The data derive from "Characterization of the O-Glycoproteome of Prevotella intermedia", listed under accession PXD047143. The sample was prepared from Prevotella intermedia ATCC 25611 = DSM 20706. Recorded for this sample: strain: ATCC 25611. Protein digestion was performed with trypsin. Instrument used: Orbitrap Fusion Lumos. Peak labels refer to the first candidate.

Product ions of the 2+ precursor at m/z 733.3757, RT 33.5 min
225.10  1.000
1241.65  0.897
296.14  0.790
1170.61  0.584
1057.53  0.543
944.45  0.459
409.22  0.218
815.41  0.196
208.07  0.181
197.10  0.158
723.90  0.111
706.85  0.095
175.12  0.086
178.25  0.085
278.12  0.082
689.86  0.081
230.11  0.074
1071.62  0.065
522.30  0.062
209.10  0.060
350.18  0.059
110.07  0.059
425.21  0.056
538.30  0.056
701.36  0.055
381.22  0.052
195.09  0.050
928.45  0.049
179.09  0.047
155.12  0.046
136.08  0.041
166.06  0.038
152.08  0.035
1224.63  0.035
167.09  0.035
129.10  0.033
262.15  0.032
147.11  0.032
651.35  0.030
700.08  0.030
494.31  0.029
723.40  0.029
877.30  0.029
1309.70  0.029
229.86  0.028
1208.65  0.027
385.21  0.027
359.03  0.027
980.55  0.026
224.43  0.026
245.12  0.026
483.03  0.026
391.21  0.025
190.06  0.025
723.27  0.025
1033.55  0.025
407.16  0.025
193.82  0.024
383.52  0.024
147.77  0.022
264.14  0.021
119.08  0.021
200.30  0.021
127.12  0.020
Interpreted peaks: [(110.07, "immonium H"), (136.08, "immonium Y"), (175.12, "y1+"), (197.10, "a2+"), (209.10, "internal-HA"), (225.10, "b2+"), (245.12, "y2-NH3+"), (262.15, "y2+"), (278.12, "b3-H2O+"), (296.14, "b3+"), (381.22, "a4+"), (391.21, "b4-H2O+"), (407.16, "internal-ENY"), (409.22, "b4+"), (425.21, "y3+"), (494.31, "a5+"), (522.30, "b5+"), (538.30, "y4+"), (651.35, "b6+"), (689.86, "y11++"), (701.36, "y5+"), (815.41, "y6+"), (928.45, "b8+"), (944.45, "y7+"), (1057.53, "y8+"), (1170.61, "y9+"), (1224.63, "y10-NH3+"), (1241.65, "y10+")]
Likeliest peptide: SHALLENYIYSR, firm, 99%
Mass error: +0.5 ppm | Matched intensity: 79% | Bond coverage: 11 of 11 | Observed mass: 1464.737 Da | Residues whose order the peaks leave open: none